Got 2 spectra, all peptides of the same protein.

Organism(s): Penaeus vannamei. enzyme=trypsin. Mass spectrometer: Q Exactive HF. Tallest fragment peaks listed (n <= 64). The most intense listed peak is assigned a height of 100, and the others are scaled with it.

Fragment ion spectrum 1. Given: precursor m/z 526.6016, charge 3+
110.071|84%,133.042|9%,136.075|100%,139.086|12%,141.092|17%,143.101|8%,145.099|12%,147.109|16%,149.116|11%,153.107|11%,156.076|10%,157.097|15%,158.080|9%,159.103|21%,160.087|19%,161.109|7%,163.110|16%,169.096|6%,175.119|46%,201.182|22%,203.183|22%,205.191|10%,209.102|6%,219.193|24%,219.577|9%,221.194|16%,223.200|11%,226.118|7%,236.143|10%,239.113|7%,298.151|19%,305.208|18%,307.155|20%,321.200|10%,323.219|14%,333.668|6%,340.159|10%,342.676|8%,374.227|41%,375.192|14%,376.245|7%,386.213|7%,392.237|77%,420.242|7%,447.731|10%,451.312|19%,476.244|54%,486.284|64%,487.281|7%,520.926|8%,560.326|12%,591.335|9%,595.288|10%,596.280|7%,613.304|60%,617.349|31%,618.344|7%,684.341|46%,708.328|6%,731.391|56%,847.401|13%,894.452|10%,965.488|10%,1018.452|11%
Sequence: [iTRAQ8plex]-SPAGNYAHTAER, probability 99%
Matched peaks: 136.075 is immonium Y, 110.071 is immonium H, 392.237 is b1, 613.304 is y5, 731.391 is b5, 476.244 is y4, 175.119 is y1, 684.341 is y6, 617.349 is b4, 307.155 is y5++, 298.151 is y5-H2O++, 305.208 is intact tag, 375.192 is y3, 847.401 is y7, 560.326 is b3, 1018.452 is y9, 340.159 is y9+++, 595.288 is y5-H2O, 894.452 is b6, 965.488 is b7, 520.926 is p-NH3+++, 342.676 is y6++, 596.280 is y5-NH3, 226.118 is int PAG, 239.113 is int HT, 169.096 is int PA, 333.668 is y6-H2O++, 209.102 is int AH

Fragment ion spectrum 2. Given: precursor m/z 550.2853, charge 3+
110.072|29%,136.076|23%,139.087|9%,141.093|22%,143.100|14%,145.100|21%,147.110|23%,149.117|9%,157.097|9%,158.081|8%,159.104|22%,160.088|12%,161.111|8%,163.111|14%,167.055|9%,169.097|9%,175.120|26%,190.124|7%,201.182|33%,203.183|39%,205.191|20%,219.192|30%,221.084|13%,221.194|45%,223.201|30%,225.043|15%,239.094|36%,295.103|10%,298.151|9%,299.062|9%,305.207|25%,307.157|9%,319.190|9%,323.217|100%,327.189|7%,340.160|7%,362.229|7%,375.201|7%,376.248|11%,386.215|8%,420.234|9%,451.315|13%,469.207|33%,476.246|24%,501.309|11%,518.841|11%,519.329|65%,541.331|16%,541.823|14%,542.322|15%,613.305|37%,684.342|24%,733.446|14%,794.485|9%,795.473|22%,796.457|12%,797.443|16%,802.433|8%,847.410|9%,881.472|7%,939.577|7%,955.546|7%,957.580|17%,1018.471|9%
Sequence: [iTRAQ8plex]-ASPAGNYAHTAER, probability 99%
Matched peaks: 613.305 is y5, 110.072 is immonium H, 175.120 is y1, 684.342 is y6, 476.246 is y4, 136.076 is immonium Y, 542.322 is b3-H2O, 376.248 is b1, 1018.471 is y9, 307.157 is y5++, 298.151 is y5-H2O++, 847.410 is y7, 802.433 is b6, 375.201 is y3, 340.160 is int PAGN

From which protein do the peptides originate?
Alkaline phosphatase (A0A0M4FBH5).

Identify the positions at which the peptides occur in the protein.
ASPAGNYAHTAER (209-221), SPAGNYAHTAER (210-221).

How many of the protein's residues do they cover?
The coverage comes to 13 of 536 residues, or 2%.